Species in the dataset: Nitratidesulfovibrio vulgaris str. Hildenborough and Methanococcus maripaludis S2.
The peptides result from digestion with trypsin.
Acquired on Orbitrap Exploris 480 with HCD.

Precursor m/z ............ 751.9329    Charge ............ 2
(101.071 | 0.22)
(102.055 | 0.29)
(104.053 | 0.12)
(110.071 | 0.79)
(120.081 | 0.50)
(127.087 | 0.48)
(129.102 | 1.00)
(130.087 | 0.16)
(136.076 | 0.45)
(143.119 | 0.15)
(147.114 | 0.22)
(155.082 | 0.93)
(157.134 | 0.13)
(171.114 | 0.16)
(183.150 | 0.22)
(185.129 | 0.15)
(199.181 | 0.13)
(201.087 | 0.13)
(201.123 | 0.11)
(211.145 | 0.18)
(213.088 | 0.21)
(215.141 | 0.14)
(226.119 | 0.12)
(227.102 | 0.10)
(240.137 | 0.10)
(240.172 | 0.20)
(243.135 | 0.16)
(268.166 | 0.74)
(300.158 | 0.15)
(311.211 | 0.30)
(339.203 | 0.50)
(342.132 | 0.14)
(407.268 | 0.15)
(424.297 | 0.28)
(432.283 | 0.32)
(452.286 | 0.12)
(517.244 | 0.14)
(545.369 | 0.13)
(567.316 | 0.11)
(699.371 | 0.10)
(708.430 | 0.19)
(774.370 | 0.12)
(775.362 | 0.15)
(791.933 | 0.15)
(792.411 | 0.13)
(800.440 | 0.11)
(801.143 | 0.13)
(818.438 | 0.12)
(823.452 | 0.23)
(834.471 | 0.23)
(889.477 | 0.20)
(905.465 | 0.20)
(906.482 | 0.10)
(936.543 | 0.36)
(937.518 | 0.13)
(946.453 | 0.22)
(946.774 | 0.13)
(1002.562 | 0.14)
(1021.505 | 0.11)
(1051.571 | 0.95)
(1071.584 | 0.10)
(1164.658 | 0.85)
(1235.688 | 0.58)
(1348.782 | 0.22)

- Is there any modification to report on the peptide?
  None to report.

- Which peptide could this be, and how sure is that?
  GPLALDLDYITAIK
Confidence: 0.99

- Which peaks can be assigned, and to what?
  y1 147.114
y4 432.283
y5 545.369
y6 708.430
y7 823.452
y8 936.543
y9 1051.571
y10 1164.658
y11 1235.688
y12 1348.782
b2 155.082
b3 268.166
b4 339.203
b5 452.286
b6 567.316
b10 1071.584
y1-H2O 129.102
y1-NH3 130.087
a2 127.087
a3 240.172
a4 311.211
internal LA-CO 157.134
internal PL-CO 183.150
internal LA 185.129
internal PL 211.145
internal IT 215.141
internal ALD 300.158
Imm-Y 136.076

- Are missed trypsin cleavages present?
  Missed cleavages: none.

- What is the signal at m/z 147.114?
  Ion: y1. m/z: 147.114. Corresponds to the last residue (K), charge 1+.

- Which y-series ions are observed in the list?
  y1, y4, y5, y6, y7, y8, y9, y10, y11 and y12.